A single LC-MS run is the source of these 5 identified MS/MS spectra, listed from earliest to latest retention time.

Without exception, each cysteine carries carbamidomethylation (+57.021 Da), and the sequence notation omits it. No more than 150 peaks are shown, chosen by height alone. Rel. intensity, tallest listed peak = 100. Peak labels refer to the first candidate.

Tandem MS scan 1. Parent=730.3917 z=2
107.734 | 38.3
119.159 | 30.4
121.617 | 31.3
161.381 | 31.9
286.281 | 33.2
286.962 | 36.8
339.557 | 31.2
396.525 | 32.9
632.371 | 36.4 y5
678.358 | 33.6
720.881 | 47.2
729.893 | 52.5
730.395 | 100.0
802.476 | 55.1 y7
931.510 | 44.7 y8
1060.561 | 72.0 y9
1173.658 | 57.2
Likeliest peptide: NATLEEAVTEVKR
Assignment confidence: 90%
Calculated mass: 1458.7678 Da
Intensity explained: 27%
Protein: 60S ribosomal protein L13 (ASPBRDRAFT_49821, A0A1L9UYP9)
Taxon: Aspergillus brasiliensis

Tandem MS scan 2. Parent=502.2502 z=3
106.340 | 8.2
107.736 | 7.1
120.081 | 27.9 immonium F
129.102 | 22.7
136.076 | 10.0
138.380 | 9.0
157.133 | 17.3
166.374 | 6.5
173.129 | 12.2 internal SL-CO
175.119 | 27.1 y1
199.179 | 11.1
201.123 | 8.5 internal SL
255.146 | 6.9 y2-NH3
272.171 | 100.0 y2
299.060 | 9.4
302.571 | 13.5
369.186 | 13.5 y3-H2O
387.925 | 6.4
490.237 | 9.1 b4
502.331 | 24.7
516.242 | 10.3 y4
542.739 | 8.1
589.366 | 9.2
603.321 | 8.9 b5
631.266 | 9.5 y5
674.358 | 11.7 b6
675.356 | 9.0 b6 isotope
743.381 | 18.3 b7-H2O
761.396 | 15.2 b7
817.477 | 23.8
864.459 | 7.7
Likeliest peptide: ARDFLASLDEDPR
Assignment confidence: 99%
Calculated mass: 1503.7318 Da
Intensity explained: 60%
Protein: VWFA domain-containing protein (ASPBRDRAFT_178676, A0A1L9UGZ4)
Taxon: Aspergillus brasiliensis

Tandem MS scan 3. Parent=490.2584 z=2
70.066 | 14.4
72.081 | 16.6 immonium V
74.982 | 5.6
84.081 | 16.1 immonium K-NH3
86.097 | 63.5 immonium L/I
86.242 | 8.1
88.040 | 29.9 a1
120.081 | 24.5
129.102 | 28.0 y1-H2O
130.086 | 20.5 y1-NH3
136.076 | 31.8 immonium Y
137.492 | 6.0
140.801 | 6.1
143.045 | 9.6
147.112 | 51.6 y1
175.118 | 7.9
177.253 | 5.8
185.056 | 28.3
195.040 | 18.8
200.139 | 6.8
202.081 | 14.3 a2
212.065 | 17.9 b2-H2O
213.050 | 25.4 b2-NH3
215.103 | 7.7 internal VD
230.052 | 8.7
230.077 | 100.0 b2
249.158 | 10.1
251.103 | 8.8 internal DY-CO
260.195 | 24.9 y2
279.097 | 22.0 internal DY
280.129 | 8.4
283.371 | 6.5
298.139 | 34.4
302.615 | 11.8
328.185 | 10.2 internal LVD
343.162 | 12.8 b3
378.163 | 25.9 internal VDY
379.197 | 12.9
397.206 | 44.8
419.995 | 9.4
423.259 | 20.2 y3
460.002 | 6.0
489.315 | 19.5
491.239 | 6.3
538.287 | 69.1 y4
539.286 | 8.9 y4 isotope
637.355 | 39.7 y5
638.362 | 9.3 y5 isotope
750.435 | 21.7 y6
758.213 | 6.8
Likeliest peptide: DNLVDYIK
Assignment confidence: 99%
Calculated mass: 978.5022 Da
Intensity explained: 68%
Protein: mitochondrial processing peptidase (ASPBRDRAFT_52481, A0A1L9URW4)
Taxon: Aspergillus brasiliensis

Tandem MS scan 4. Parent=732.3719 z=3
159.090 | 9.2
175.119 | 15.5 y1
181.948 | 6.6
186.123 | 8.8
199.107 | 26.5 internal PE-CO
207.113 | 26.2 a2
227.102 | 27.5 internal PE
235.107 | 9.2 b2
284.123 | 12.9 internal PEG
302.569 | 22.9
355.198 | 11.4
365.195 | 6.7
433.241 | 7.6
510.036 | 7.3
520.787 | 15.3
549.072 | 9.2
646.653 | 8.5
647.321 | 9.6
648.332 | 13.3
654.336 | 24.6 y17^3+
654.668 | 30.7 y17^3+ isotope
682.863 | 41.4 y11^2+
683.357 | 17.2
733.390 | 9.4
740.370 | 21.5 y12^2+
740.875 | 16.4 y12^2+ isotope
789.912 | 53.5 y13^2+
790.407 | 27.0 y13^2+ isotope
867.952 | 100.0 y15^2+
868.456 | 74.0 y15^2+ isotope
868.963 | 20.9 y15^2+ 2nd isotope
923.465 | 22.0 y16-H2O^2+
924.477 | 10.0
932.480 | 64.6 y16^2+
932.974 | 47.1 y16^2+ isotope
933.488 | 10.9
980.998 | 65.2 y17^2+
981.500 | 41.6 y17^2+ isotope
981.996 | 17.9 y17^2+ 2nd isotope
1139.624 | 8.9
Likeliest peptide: YAPEGVVDEVLSLYEEARR
Assignment confidence: 90%
Calculated mass: 2194.0906 Da
Intensity explained: 80%
Protein: serine--tRNA ligase (ASPBRDRAFT_184768, A0A1L9UAU1)
Taxon: Aspergillus brasiliensis

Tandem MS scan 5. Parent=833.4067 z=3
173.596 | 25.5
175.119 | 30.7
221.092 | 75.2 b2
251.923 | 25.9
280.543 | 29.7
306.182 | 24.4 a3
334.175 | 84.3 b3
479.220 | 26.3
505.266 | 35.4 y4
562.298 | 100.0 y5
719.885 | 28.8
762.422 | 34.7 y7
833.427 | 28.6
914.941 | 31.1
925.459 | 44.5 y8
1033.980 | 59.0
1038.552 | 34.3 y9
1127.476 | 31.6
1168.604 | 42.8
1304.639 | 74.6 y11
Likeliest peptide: YGIVCMEDLIHEIYTVGPNFK
Assignment confidence: 90%
Calculated mass: 2497.2022 Da
Intensity explained: 58%
Protein: Ribosomal protein L30 ferredoxin-like fold domain-containing protein (ASPBRDRAFT_24561, A0A1L9UYV3)
Taxon: Aspergillus brasiliensis

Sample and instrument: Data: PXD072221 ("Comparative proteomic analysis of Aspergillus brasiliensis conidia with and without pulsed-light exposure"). The biological material was derived from Aspergillus brasiliensis CBS 101740. Shotgun proteomics compared Aspergillus brasiliensis conidia exposed to a high-fluence pulsed-light treatment (xenon lamp) with untreated conidia, to assess molecular alterations such as oxidative damage. Four biological replicates per condition, label-free. Experimental condition: strain: CBS 101740; material: conidia; treatment: pulsed light; dose: 1.24 J/cm2. Digestion of the proteins employed trypsin. Spectrometer: Q Exactive HF.